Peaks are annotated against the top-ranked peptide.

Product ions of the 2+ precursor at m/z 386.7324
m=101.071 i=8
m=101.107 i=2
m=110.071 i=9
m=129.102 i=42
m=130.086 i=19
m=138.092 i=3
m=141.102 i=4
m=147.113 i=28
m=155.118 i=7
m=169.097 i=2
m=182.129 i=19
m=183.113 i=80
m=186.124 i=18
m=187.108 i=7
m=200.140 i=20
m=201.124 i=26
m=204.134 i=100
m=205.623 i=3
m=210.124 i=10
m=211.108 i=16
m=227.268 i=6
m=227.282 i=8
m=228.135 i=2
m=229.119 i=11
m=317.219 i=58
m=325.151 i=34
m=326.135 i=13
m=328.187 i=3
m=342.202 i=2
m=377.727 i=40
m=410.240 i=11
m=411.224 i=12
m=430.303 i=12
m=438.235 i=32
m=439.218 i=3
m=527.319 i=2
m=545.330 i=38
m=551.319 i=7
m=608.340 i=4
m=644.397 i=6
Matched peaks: 147.11 y1+ +K, 204.13 y2+ +G, 317.22 y3+ +L, 430.30 y4+ +I, 545.33 y5+ +D, 644.40 y6+ +V, 228.14 b2+ +QV, 129.10 y1-H2O+, 130.09 y1-NH3+, 186.12 y2-H2O+, 187.11 y2-NH3+, 527.32 y5-H2O+, 210.12 b2-H2O+, 211.11 b2-NH3+, 325.15 b3-H2O+, 326.14 b3-NH3+, 438.24 b4-H2O+, 439.22 b4-NH3+, 551.32 b5-H2O+, 608.34 b6-H2O+, 101.07 a1+, 200.14 a2+, 377.73 prec-H2O++, 201.12 internal DI-CO, 229.12 internal DI, 328.19 internal VDI, 342.20 internal DIL, 101.11 immonium K
Rank 1: QVDILGK (probable, 95%)
Modifications: none
Calculated monoisotopic mass: 771.4491 Da
Explained intensity: 77%
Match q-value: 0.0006
Residues whose order the peaks leave open: none

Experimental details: enzyme=trypsin. Fragment ions were generated by HCD.